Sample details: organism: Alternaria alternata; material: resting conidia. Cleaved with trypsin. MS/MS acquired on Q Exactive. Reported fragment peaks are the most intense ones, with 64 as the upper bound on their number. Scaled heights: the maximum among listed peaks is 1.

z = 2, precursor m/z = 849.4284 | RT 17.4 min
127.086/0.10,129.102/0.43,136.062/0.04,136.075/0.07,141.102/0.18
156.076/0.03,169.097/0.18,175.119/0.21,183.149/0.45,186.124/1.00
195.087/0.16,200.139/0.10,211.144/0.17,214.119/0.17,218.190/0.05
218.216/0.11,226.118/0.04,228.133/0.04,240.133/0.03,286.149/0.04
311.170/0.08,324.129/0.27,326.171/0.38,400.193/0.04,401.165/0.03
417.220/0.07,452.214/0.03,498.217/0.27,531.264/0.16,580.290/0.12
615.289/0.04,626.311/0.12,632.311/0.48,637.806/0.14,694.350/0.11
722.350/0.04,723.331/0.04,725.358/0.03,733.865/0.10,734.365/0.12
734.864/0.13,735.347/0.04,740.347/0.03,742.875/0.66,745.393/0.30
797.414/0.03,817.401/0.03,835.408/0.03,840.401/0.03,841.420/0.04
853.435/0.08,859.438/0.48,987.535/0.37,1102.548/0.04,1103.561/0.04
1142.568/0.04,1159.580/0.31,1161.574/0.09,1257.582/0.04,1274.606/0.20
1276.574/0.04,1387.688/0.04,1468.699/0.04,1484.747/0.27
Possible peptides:
1. NVPLDGDKNITNNQR | 99%
Formula: C69H116N24O26
Bonds covered: 12 of 14
Cleavage: one end was not made by the enzyme
Peaks accounted for: y1 175.119 | internal PL-CO 183.149 | a2 186.124 | internal NI-CO 200.139 | internal PL 211.144 | b2 214.119 | internal NI 228.133 | y2-NH3 286.149 | b3 311.170 | internal PLD 326.171 | y3-NH3 400.193 | internal LDGD 401.165 | y3 417.220 | internal PLDGD 498.217 | y4 531.264 | y10++ 580.290 | y5-NH3 615.289 | internal PLDGDK 626.311 | y5 632.311 | y11++ 637.806 | y12++ 694.350 | y13-H2O++ 733.865 | y13-NH3++ 734.365 | y13-NH3++ 13C 734.864 | y13++ 742.875 | y6 745.393 | y7-H2O 841.420 | y7 859.438 | y8 987.535 | y9 1102.548 | y9 13C 1103.561 | y10 1159.580 | y11-NH3 1257.582 | y11 1274.606 | y12 1387.688 | y13 1484.747